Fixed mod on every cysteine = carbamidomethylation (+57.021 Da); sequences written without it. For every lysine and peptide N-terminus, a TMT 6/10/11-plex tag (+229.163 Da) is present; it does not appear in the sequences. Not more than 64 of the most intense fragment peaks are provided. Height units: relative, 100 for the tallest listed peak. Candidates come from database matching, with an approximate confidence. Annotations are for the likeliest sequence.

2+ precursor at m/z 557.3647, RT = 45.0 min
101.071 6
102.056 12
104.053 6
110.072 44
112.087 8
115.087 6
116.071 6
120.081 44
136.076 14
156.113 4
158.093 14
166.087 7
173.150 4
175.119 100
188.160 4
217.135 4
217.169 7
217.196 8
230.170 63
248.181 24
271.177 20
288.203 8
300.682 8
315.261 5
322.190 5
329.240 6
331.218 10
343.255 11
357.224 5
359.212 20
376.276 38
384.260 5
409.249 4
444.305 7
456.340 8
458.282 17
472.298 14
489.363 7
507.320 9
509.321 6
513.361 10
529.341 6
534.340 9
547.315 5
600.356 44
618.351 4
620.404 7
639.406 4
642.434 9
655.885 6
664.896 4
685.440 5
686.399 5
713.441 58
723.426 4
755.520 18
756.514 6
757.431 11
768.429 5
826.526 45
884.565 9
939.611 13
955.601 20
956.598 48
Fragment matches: 175.119: y1, 288.203: y2, 642.434: y5, 755.520: y6, 359.212: b1, 472.298: b2, 600.356: b3, 713.441: b4, 826.526: b5, 939.611: b6, 158.093: y1-NH3, 271.177: y2-NH3, 384.260: y3-NH3, 331.218: a1, 444.305: a2, 101.071: Q immonium, 102.056: E immonium, 112.087: R-NH3 immonium, 230.170: whole tag
Match: EIQILLR
Reliability: 99%
Modifications: only the fixed ones
Chemical formula: C48[13C]4H93N12[15N]O13
Explained intensity: 50%
Protein: Mitogen-activated protein kinase 3 (Mapk3, P21708)
Residues: 89-95
Protein's organism: Rattus norvegicus
Measured neutral mass: 1112.715 Da

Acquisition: Sampled organism(s): Rattus norvegicus. Sample details: material: adenohypophysis; multiplexed conditions: negative control and GnRH (gonadorelin) treated. Proteins were proteolysed with trypsin. Spectra were recorded on Q Exactive HF using HCD fragmentation.